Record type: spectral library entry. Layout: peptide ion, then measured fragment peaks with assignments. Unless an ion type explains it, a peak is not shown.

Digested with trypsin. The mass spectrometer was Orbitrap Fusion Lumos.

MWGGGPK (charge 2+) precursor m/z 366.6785
415.229[1.00] (y5)
601.308[0.80] (y6)
104.053[0.64] (M immonium)
290.132[0.44] (a2)
244.165[0.36] (y2)
301.187[0.31] (y3)
159.091[0.25] (W immonium)
358.208[0.23] (y4)
129.102[0.22] (y1-18)
147.113[0.21] (y1)
226.155[0.18] (y2-18)
130.086[0.09] (y1-17)
292.644[0.07] (y6-17^2)
358.153[0.05] (int(WGGG))
Reliability: secure